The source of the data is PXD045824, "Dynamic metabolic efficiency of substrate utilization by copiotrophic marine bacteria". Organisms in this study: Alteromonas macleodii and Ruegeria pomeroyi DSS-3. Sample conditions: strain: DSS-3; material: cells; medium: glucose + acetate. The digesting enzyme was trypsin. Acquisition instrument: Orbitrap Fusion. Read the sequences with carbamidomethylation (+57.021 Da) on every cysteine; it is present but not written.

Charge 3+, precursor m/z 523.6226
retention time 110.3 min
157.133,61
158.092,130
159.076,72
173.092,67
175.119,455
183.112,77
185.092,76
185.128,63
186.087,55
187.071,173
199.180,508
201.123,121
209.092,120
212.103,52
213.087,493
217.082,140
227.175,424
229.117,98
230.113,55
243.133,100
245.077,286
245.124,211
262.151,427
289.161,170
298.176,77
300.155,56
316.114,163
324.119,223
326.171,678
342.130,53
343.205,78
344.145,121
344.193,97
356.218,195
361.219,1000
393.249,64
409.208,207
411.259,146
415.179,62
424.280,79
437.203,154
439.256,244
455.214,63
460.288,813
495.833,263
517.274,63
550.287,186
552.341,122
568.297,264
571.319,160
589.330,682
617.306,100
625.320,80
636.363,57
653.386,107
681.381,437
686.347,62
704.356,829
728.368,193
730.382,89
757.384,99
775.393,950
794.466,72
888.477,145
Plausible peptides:
1) LLEPDLLADEVVSR [confident]
Elemental formula: C69H117N17O24; Monoisotopic mass: 1567.8457 Da; Precursor mass error: +0.1 ppm; Intensity explained: 84%; Bond coverage: 11 of 13; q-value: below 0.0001; Protein match: Phospholipase/carboxylesterase family protein (SPO2126, Q5LRK1); Species: Ruegeria pomeroyi; Observed mass: 1567.846 Da
Identified fragments:
157.133,61 [internal LA-CO]
158.092,130 [y1-NH3+]
159.076,72 [internal AD-CO]
173.092,67 [?]
175.119,455 [y1+]
183.112,77 [?]
185.092,76 [internal PD-CO]
185.128,63 [internal LA]
186.087,55 [?]
187.071,173 [internal AD]
199.180,508 [a2+]
201.123,121 [internal DL-CO]
209.092,120 [?]
212.103,52 [?]
213.087,493 [internal PD]
217.082,140 [internal DE-CO]
227.175,424 [b2+]
229.117,98 [internal DL]
230.113,55 [?]
243.133,100 [internal LE]
245.077,286 [internal DE]
245.124,211 [y2-NH3+]
262.151,427 [y2+]
289.161,170 [?]
298.176,77 [?]
300.155,56 [internal LAD]
316.114,163 [internal ADE]
324.119,223 [internal EPD-H2O]
326.171,678 [internal PDL]
342.130,53 [internal EPD]
343.205,78 [y3-H2O+]
344.145,121 [internal DEV]
344.193,97 [y3-NH3+]
356.218,195 [b3+]
361.219,1000 [y3+]
393.249,64 [?]
409.208,207 [?]
411.259,146 [?]
415.179,62 [internal ADEV]
424.280,79 [?]
437.203,154 [?]
439.256,244 [internal PDLL]
455.214,63 [internal LEPD]
460.288,813 [y4+]
495.833,263 [?]
517.274,63 [?]
550.287,186 [b5-H2O+]
552.341,122 [?]
568.297,264 [b5+]
571.319,160 [y5-H2O+]
589.330,682 [y5+]
617.306,100 [?]
625.320,80 [internal PDLLAD]
636.363,57 [?]
653.386,107 [a6+]
681.381,437 [b6+]
686.347,62 [y6-H2O+]
704.356,829 [y6+]
728.368,193 [?]
730.382,89 [?]
757.384,99 [y7-H2O+]
775.393,950 [y7+]
794.466,72 [b7+]
888.477,145 [y8+]